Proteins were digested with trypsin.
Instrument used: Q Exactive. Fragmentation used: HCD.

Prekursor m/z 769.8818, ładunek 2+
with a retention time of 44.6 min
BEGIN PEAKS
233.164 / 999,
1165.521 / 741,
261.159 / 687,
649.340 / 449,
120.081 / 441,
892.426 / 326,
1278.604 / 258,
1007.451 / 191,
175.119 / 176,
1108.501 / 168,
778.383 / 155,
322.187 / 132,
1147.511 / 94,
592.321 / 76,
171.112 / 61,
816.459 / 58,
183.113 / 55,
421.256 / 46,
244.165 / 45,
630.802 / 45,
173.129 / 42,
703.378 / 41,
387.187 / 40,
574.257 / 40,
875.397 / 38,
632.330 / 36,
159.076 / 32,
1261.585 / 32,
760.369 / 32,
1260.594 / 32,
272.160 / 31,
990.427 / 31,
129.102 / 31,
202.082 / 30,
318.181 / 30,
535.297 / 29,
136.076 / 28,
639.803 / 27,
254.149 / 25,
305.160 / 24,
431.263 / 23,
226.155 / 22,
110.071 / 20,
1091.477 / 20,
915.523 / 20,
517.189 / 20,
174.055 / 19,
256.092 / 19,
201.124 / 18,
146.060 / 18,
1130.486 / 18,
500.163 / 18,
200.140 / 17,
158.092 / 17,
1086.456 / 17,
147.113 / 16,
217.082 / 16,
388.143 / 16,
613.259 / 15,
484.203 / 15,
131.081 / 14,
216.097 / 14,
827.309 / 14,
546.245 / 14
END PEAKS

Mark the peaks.
  120.081 imm. F
  131.081 GT-28 internal
  158.092 y1-17
  159.076 GT internal
  171.112 IG internal
  175.119 y1
  217.082 TD internal
  233.164 a2
  254.149 IGT-18 internal
  261.159 b2
  272.160 IGT internal
  305.160 y2-17
  318.181 FIG internal
  322.187 y2
  387.187 IGTD internal
  388.143 GTDN internal
  421.256 y3
  431.263 b4
  535.297 y4
  546.245 y10-17^2+
  574.257 y11-18^2+
  592.321 y5
  630.802 y12-18^2+
  639.803 y12^2+
  649.340 y6
  760.369 y7-18
  778.383 y7
  875.397 y8-17
  892.426 y8
  990.427 y9-17
  1007.451 y9
  1091.477 y10-17
  1108.501 y10
  1147.511 y11-18
  1165.521 y11
  1260.594 y12-18
  1261.585 y12-17
  1278.604 y12

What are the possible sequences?
LFIGTDNEGGNVFR (prob. 0.99)

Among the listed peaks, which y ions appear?
y1, y2, y3, y4, y5, y6, y7, y8, y9, y10, y11 and y12.